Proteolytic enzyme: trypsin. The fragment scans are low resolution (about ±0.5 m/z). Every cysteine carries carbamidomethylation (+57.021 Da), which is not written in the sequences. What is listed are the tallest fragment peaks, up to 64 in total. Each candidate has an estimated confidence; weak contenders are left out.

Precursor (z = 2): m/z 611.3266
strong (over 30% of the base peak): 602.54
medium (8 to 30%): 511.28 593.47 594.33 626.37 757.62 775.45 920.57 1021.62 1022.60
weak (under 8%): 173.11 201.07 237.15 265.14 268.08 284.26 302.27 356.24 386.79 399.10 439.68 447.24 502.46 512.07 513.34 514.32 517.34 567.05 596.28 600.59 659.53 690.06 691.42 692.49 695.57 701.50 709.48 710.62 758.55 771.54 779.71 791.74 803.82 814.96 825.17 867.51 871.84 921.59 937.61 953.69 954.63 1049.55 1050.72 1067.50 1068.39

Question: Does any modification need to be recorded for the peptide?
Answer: Yes, the peptide has a heavy SILAC label on K10.

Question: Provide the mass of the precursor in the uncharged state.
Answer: Mass (neutral) 1220.639 Da, computed as (m/z − 1.00728) × 2.

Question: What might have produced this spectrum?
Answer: SLTYMLNMLK(+8.01)
Match probability: 99%

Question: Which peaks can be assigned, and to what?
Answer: {"513.34": "y4", "626.37": "y5 +L", "757.62": "y6 +M", "920.57": "y7 +Y", "1021.62": "y8 +T", "511.28": "y8(2+)", "596.28": "b5", "709.48": "b6 +L", "1067.50": "b9 +NML", "447.24": "b4-18", "691.42": "b6-18", "602.54": "parent-18(2+)", "514.32": "y4 M+1", "758.55": "y6 M+1", "921.59": "y7 M+1", "1022.60": "y8 M+1", "1068.39": "b9 M+1"}

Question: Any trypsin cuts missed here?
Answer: Count: 0.

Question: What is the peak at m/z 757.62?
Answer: m/z 757.62: y6, the last 6 residues (MLNMLK), charge 1+.

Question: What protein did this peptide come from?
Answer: Uncharacterized protein (NWMN_2209, A0A0H3KEM7), residues 142 to 151.